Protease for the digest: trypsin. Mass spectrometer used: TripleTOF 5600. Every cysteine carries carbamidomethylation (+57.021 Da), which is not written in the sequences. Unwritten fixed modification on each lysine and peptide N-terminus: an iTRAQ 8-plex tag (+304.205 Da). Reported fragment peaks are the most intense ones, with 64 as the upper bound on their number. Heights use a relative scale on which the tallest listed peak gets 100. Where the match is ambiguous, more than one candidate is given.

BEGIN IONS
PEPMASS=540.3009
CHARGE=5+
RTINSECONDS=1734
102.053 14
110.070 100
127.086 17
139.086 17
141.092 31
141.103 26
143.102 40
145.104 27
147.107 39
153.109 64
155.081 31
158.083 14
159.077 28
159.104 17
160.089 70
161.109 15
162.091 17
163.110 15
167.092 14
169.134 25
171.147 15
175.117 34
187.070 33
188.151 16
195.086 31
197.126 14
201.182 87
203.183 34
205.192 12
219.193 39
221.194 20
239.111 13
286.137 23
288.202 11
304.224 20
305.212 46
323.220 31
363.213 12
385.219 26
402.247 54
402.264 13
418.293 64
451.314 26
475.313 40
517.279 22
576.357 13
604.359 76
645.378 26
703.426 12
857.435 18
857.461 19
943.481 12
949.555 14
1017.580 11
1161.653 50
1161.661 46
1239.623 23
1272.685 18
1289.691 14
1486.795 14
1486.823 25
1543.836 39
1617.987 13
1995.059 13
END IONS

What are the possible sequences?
{"LGEVVNTHGPVEPDKDNIR": "high, 99%"}

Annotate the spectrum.
- 110.07: H immonium
- 175.12: y1
- 286.14: GEV internal
- 288.20: y2
- 305.21: tag ion
- 385.22: y3-NH3
- 402.25: y3
- 418.29: b1
- 475.31: b2
- 517.28: y4
- 576.36: a3
- 604.36: b3
- 703.43: b4
- 949.56: y5
- 1017.58: b7
- 1161.65: y7
- 1272.69: y8-H2O
- 1486.82: y10
- 1543.84: y11
- 1995.06: y15

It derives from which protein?
Glycylpeptide N-tetradecanoyltransferase 1 (Nmt1, O70310), residues 128 to 146.

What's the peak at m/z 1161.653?
m/z 1161.653: y7, the last 7 residues (PDKDNIR), charge 1+.